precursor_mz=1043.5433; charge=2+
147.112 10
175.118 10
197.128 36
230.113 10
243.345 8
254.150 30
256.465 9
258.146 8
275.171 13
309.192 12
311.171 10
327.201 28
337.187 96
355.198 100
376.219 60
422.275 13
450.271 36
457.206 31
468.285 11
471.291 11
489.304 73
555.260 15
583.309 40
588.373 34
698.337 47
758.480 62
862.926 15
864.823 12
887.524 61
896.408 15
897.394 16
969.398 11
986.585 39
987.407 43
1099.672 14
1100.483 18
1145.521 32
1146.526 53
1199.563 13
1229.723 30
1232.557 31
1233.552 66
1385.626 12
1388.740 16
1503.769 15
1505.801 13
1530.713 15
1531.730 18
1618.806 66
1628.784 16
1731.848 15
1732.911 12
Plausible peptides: {"[Delta:H(2)C(2)]-LGGTIDDC[Carbamidomethyl]ELVEGLVLTQK": 0.90}
Modifications: an acetaldehyde adduct on the N-terminus and carbamidomethylation on C8 | Calculated monoisotopic mass: 2085.0664 Da | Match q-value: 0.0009 | Measured neutral mass: 2085.072 Da | Order not fixed by the main ion series: L1-G2, C8-E9
Peak labels:
mz,ion
147.112,y1
197.128,b2
230.113,internal-TQ
254.150,b3
258.146,y2-NH3
275.171,y2
327.201,a4
337.187,b4-H2O
355.198,b4
376.219,y3
450.271,b5-H2O
468.285,b5
471.291,y4-H2O
489.304,y4
583.309,b6
588.373,y5
698.337,b7
758.480,y7
887.524,y8
969.398,b9-H2O
986.585,y9
987.407,b9
1099.672,y10
1100.483,b10
1199.563,b11
1385.626,b13
1388.740,y12
1503.769,y13
1618.806,y14

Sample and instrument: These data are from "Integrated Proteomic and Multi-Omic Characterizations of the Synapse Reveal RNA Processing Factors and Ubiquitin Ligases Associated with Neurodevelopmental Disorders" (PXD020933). Organisms in this study: Homo sapiens and Mus musculus. PSD fractionation (sucrose/Triton/deoxycholate) or antibody immunoprecipitation from cortex lysate; SDS-PAGE, gel slices trypsin-digested, peptides extracted, stage-tip desalting; nanoLC (EASY-nLC1200) on Q Exactive Plus Orbitrap. Conditions of this sample: strain: hiPSC-derived induced neurons; material: induced neurons; time: 3 weeks; extract: postsynaptic density fraction. Digestion was done with trypsin. The data were collected using HCD fragmentation.